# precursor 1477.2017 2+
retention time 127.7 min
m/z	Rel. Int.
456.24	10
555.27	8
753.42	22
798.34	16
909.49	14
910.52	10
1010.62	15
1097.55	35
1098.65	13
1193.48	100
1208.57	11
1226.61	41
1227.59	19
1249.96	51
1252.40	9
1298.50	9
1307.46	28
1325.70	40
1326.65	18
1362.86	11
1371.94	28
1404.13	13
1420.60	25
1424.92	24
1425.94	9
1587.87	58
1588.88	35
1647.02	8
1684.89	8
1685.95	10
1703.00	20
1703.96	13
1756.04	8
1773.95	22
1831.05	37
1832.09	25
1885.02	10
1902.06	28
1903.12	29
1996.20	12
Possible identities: {"NPEDIPWAEAGADYVVESTGVFTDKDK": "99%"}
Mods: none | Molecular formula: C131H193N31O47 | Calculated mass: 2952.3665 Da | Precursor error: +7.6 ppm | Explained intensity: 93% | Measured neutral mass: 2952.389 Da | Order not fixed by the main ion series: P6-E9, G20-V21, F22-D26
Assigned peaks:
b(4)	456.24
y(6)	753.42
y(8)	909.49
y(8) M+1	910.52
y(9)	1010.62
y(10)	1097.55
y(10) M+1	1098.65
y(22)++	1193.48
y(11)-H2O	1208.57
y(11)	1226.61
y(11) M+1	1227.59
y(23)++	1249.96
y(24)++	1307.46
y(12)	1325.70
y(12) M+1	1326.65
y(25)-H2O++	1362.86
y(25)++	1371.94
b(26)++	1404.13
y(26)++	1420.60
y(13)	1424.92
y(13) M+1	1425.94
y(14)	1587.87
y(14) M+1	1588.88
y(15)-H2O	1684.89
y(15)-NH3	1685.95
y(15)	1703.00
y(15) M+1	1703.96
y(16)-H2O	1756.04
y(16)	1773.95
y(17)	1831.05
y(17) M+1	1832.09
y(18)-NH3	1885.02
y(18)	1902.06
y(18) M+1	1903.12

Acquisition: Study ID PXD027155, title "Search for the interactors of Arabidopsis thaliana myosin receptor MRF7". Sample: Arabidopsis thaliana. Sample conditions: strain: Col-0; material: whole seedlings; genotype: overexpression of GFP-ΔMRF7 (lacking DUF593); treatment: GFP-Trap pull-down; time: 2 weeks; medium: half-strength MS agar; extract: GFP-Trap co-immunoprecipitate, in-gel trypsin digest. The digest was prepared with trypsin. Fragmentation by CID; spectra measured on LTQ Orbitrap Velos. Fragment tolerance: 0.5 m/z.